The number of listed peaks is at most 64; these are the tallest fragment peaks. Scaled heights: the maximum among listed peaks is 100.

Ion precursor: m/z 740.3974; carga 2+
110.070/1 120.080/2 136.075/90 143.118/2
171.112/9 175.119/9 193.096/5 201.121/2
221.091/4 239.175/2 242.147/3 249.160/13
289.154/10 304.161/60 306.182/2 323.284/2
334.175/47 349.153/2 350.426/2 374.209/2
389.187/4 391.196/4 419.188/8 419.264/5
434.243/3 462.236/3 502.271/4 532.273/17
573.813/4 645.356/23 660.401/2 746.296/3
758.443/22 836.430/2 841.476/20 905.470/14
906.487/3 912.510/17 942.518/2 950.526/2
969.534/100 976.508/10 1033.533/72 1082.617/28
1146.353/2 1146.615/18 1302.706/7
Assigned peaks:
175.12  y1
304.16  y2
419.19  y3
532.27  y4
645.36  y5
758.44  y6
905.47  y7
976.51  y8
1033.53  y9
1146.62  y10
573.81  y10++
171.11  b2
334.18  b3
841.48  y7-CH4SO
912.51  y8-CH4SO
969.53  y9-CH4SO
1082.62  y10-CH4SO
1302.71  y12-CH4SO
143.12  a2
306.18  a3
193.10  internal GY-CO
221.09  internal GY
374.21  internal M(+15.99)LL
389.19  internal LGAM(+15.99)
391.20  internal GYLG
136.08  imm. Y
Rank 1: IGYLGAM(+15.99)LLLDER, probability 99%
Modified residues: oxidation on M7 | Formula: C66H110N16O20S | Share of listed intensity explained: 89% | Backbone bonds with an ion: 11 of 12 | Observed mass: 1478.780 Da

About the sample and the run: Cell lysate digested and fractionated offline (about 48 fractions); fractions analysed by LC-MS/MS on an Orbitrap Fusion Lumos, processed with MaxQuant. The digesting enzyme was trypsin. Spectra were acquired on Orbitrap Fusion Lumos.